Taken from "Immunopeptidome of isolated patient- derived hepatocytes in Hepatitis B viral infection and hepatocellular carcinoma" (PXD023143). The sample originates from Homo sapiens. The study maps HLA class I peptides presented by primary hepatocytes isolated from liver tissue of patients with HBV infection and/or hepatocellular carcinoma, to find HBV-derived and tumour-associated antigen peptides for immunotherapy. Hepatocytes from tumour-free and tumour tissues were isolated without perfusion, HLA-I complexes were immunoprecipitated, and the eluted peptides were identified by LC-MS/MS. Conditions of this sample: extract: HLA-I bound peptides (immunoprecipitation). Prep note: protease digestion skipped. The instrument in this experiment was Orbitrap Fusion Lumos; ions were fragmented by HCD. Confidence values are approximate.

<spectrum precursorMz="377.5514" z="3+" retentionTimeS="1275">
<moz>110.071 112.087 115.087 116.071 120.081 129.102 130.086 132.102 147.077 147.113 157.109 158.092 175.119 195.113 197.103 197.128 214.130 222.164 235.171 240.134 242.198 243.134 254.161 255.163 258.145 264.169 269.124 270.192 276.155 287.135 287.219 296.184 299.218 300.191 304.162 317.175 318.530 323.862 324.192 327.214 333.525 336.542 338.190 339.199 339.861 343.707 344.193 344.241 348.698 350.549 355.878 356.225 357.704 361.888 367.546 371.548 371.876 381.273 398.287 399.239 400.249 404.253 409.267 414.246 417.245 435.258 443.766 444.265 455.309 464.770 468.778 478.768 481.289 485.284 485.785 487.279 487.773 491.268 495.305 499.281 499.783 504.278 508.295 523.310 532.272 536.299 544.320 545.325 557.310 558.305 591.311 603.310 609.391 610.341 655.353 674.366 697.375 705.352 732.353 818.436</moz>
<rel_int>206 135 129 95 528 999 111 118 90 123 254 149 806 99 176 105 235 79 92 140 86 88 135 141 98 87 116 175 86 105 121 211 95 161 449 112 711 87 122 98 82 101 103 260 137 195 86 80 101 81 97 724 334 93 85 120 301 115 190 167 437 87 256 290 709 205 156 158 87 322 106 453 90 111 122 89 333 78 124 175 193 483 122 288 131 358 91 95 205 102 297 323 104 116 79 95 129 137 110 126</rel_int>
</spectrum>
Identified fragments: [(175.12, "y1"), (417.25, "y3"), (504.28, "y4"), (478.77, "b8^2"), (304.16, "y2"), (357.70, "b6^2"), (487.77, "y8^2"), (371.88, "precursor-17^3"), (591.31, "y5"), (414.25, "b7^2"), (523.31, "b4-17"), (409.27, "b3-17"), (157.11, "b2^2"), (296.18, "b2-17"), (399.24, "y3-18"), (158.09, "y1-17"), (705.35, "y6"), (112.09, "immonium R-17"), (697.38, "b6-17"), (818.44, "y7"), (371.55, "precursor-18^3"), (610.34, "b5-17"), (287.14, "y2-17"), (348.70, "b6-18^2")]
Ranked matches:
#1 RRLNSSLER - 99%
PTMs: none
Molecular formula: C45H83N19O15
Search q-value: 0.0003
Protein match: Zinc finger FYVE domain-containing protein 26 (ZFYVE26, Q68DK2)
Order not fixed by the main ion series: none